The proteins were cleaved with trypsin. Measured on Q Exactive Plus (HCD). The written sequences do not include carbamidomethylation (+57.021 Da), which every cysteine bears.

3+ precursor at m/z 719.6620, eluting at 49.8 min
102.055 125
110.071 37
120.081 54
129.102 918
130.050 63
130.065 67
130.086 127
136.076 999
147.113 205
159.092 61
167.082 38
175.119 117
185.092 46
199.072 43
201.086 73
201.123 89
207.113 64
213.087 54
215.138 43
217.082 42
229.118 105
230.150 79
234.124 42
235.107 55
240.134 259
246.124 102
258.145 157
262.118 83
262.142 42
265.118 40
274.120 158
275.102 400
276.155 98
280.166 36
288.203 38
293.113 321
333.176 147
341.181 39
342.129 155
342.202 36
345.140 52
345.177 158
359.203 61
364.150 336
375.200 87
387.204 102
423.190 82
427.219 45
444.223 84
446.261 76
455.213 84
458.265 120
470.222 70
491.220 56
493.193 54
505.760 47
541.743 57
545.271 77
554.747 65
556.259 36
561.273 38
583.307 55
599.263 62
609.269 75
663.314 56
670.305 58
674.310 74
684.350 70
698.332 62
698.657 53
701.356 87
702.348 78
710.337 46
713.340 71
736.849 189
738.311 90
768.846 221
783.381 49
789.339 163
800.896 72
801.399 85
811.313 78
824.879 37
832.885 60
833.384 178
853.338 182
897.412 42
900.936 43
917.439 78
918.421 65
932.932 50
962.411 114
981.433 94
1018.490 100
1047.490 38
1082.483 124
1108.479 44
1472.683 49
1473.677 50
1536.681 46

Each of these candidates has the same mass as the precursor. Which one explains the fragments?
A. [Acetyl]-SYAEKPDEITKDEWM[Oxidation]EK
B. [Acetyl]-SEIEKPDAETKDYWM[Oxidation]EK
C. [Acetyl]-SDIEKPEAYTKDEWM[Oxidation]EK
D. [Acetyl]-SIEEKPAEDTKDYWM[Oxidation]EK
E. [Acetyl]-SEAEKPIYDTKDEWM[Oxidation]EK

A; [Acetyl]-SYAEKPDEITKDEWM[Oxidation]EK.

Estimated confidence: high
Identified fragments:
ion	m/z
a(1)	102.06
y(1)-H2O	129.10
b(1)	130.05
y(1)-NH3	130.09
immonium Y	136.08
y(1)	147.11
immonium W	159.09
int PD-CO	185.09
int AE	201.09
int YA-CO	207.11
int PD	213.09
int IT	215.14
int TK	230.15
int YA	235.11
y(2)-H2O	258.15
a(2)	265.12
b(2)-H2O	275.10
y(2)	276.16
b(2)	293.11
int KPD	341.18
int PDE	342.13
int TKD	345.18
b(3)	364.15
y(3)	423.19
int PDEI	455.21
int EKPD	470.22
y(7)^2+	491.22
b(4)	493.19
y(8)^2+	541.74
y(4)-CH4SO	545.27
int PDEIT	556.26
y(4)	609.27
y(5)-CH4SO	674.31
prec-CH4SO^3+	698.33
b(12)^2+	710.34
y(12)-CH4SO^2+	736.85
y(5)	738.31
y(12)^2+	768.85
y(6)-CH4SO	789.34
y(6)	853.34
y(14)^2+	897.41
y(15)-CH4SO^2+	900.94
y(7)-CH4SO	917.44
y(15)^2+	932.93
b(8)	962.41
y(7)	981.43
y(8)	1082.48
y(12)-CH4SO	1472.68
y(12)-CH4SO M+1	1473.68
y(12)	1536.68